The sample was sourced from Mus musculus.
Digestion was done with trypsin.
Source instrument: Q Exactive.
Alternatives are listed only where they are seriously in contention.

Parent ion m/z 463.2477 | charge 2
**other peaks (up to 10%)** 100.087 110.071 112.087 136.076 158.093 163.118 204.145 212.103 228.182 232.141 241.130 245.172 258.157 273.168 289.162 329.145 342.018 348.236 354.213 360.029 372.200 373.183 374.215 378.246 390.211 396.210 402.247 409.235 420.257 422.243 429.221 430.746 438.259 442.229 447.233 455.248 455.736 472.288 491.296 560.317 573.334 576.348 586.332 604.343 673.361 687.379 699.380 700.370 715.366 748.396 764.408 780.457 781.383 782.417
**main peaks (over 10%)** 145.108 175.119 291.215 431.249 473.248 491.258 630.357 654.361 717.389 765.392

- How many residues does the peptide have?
  7 amino acid residues.

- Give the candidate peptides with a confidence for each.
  {"[+144.1021]-SGTTLM[+15.9949]R": "high, 98%"}

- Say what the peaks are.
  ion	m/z
immonium R-NH3	112.087
tag ion	145.108
y1-NH3	158.093
y1	175.119
a1	204.145
b1	232.141
y2-CH4SO	258.157
b2	289.162
b3-H2O	372.200
b3	390.211
precursor-CH4SO^2	431.249
y4-CH4SO	472.288
b4-H2O	473.248
b4	491.258
y5-CH4SO	573.334
a5	576.348
b5-H2O	586.332
b5	604.343
y6-CH4SO	630.357
b6-CH4SO	687.379